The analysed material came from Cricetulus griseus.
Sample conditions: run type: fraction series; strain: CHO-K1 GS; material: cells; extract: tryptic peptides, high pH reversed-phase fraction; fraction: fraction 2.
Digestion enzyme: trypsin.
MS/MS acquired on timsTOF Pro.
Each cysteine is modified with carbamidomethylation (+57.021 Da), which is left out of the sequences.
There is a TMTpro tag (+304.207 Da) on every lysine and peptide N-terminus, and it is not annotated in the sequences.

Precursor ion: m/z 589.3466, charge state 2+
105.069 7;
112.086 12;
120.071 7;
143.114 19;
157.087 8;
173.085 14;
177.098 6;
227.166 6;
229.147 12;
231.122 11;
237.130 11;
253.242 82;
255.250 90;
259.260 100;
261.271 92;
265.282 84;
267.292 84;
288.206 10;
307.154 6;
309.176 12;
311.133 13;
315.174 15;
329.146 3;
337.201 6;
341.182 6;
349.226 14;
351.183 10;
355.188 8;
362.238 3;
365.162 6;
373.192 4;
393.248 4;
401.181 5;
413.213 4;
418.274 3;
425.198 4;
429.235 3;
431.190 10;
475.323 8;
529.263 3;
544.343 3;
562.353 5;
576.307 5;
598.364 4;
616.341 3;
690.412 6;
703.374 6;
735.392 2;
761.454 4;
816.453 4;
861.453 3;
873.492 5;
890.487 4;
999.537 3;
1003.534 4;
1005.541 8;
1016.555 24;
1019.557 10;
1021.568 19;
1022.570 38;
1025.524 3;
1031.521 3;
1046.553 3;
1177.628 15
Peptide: GISQAEIR 90%
Calculated mass: 1176.6787 Da; Matched intensity: 7%; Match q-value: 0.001; Precursor neutral mass: 1176.679 Da; Residues whose order the peaks leave open: I7-R8
Labelled peaks:
112.086,imm(R-NH3)
288.206,y2+
475.323,b2+
703.374,y6+
690.412,b4+
562.353,b3+
761.454,b5+
890.487,b6+
816.453,y7+
544.343,b3-H2O+
616.341,y5+
362.238,b1+